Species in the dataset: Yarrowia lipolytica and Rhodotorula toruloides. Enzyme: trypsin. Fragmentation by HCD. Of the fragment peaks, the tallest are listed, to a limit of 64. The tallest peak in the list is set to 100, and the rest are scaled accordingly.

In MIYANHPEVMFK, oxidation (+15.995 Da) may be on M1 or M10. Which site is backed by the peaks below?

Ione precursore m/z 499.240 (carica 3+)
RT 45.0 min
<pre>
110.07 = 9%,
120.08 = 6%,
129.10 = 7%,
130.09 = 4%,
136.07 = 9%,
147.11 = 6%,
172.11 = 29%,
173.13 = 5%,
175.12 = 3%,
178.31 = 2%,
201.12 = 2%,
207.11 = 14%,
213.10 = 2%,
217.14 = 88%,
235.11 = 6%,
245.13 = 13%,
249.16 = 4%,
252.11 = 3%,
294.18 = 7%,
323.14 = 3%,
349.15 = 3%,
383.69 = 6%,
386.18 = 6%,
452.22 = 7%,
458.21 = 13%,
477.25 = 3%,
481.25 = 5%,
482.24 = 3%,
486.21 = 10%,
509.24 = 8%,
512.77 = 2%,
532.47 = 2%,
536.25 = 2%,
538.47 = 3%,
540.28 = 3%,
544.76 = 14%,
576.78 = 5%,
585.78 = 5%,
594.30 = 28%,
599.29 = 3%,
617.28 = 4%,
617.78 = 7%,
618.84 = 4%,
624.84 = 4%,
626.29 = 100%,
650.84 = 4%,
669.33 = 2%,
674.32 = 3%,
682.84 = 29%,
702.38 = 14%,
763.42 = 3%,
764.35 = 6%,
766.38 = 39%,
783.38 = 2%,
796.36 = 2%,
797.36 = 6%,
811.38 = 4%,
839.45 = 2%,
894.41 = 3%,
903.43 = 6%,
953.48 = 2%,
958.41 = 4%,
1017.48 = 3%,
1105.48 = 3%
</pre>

The observation of y10^2+ at 626.29, y11^2+ at 682.84 and y6 at 766.38 is consistent with M10 and inconsistent with M1. Assigned site M10: MIYANHPEVM[+15.9949]FK.

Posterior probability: 99%
Marked peaks: 110.07: immonium H | 120.08: immonium F | 129.10: y1-H2O | 130.09: y1-NH3 | 136.07: immonium Y | 147.11: y1 | 207.11: internal-YA-CO | 217.14: a2 | 235.11: internal-YA | 245.13: b2 | 252.11: internal-NH | 294.18: y2 | 323.14: internal-ANH | 349.15: internal-YAN | 383.69: y6^2+ | 452.22: y7^2+ | 477.25: y8-CH4SO^2+ | 486.21: internal-YANH | 509.24: y8^2+ | 536.25: y9-NH3^2+ | 540.28: y4 | 544.76: y9^2+ | 594.30: y10-CH4SO^2+ | 617.28: y10-H2O^2+ | 617.78: y10-NH3^2+ | 626.29: y10^2+ | 650.84: y11-CH4SO^2+ | 669.33: y5 | 674.32: y11-NH3^2+ | 682.84: y11^2+ | 702.38: y6-CH4SO | 766.38: y6 | 903.43: y7 | 953.48: y8-CH4SO | 1017.48: y8